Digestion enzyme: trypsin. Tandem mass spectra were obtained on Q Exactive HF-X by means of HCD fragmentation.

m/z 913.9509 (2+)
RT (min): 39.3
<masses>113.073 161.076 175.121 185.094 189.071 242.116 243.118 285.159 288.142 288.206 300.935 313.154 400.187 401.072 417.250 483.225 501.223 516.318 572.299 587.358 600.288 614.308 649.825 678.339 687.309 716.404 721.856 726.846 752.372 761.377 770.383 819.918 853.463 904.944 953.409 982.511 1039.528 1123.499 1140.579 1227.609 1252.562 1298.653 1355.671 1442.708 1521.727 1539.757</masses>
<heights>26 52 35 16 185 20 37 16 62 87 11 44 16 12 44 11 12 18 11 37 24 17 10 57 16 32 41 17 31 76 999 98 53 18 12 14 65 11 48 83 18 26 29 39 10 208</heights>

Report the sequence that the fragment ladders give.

Given a precursor m/z of 913.9509 and a charge of 2+, the neutral mass equals 1825.887 Da.

Here is the y series, read from the C-terminus and starting from water plus a proton (19.018):
y1 175.121: +156.103 = R
y2 288.206: +113.085 = L/I
y3 417.250: +129.044 = E
y4 516.318: +99.068 = V
y5 587.358: +71.040 = A
y6 716.404: +129.046 = E
y7 853.463: +137.059 = H
y8 982.511: +129.048 = E
y9 1039.528: +57.017 = G
y10 1140.579: +101.051 = T
y11 1227.609: +87.030 = S
y12 1298.653: +71.044 = A
y13 1355.671: +57.018 = G
y14 1442.708: +87.037 = S
y15 1539.757: +97.049 = P
Last y ion to whole peptide (MH+): 287.14 = a gap, perhaps M + R, or T + W

b series from the N-terminal end, starting value H+ (1.007):
b2 189.071: +188.064 = a gap, perhaps G + M, or S + T
b3 288.142: +99.071 = V
b 600.288: +312.146 = an unassigned stretch

Partial sequence: (188.064 Da)VPSGASTGEHEAVELR. Mass does not tell L from I, so L stands for either.

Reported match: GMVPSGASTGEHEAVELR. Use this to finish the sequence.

GM accounts for the 188.064 gap (calc. 188.062).
Its calculated mass is 1825.863 Da, and the precursor gives 1825.887.

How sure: very high, 99%
Fragment ions:
770.383,y15^2
1539.757,y15
189.071,b2
819.918,y16^2
288.206,y2
1227.609,y11
761.377,y15-18^2
1039.528,y9
288.142,b3
678.339,y13^2
853.463,y7
161.076,a2
1140.579,y10
417.250,y3
313.154,int(PSGA)
721.856,y14^2
1442.708,y14
587.358,y5
175.121,y1
716.404,y6
1355.671,y13
1298.653,y12
600.288,b7
242.116,int(PSG)
904.944,precursor-18^2
516.318,y4
614.308,y11^2
185.094,int(PS)
400.187,int(PSGAS)
982.511,y8
649.825,y12^2